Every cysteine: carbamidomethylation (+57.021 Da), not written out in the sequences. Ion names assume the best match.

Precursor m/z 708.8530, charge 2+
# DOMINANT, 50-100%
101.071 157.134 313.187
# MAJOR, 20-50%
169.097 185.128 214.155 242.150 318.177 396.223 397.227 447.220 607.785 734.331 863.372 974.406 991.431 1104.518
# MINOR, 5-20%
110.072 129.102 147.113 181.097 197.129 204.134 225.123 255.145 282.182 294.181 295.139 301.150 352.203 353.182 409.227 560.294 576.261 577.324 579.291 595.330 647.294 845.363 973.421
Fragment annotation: 147.113 (y1 +K), 204.134 (y2 +G), 318.177 (y3 +N), 447.220 (y4 +E), 576.261 (y5 +E), 647.294 (y6 +A), 734.331 (y7 +S), 863.372 (y8 +E), 991.431 (y9 +Q), 1104.518 (y10 +L), 185.128 (b2 +AL), 313.187 (b3 +Q), 129.102 (y1-H2O), 301.150 (y3-NH3), 845.363 (y8-H2O), 973.421 (y9-H2O), 974.406 (y9-NH3), 607.785 (y11-H2O++), 157.134 (a2), 214.155 (LQ-CO internal), 242.150 (LQ internal), 101.071 (immonium Q)
Best match: ALQLQESAEENGK, 0.99
Modifications: none
Molecular formula: C58H97N17O24
Share of listed intensity explained: 71%
Precursor neutral mass: 1415.691 Da
Specificity: one end was not made by the enzyme
Order taken from the database: A1-L2

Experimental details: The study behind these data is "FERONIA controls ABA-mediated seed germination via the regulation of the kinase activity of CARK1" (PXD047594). The sample is from Arabidopsis thaliana. Digest: trypsin. Instrument and fragmentation method: Q Exactive HF, HCD.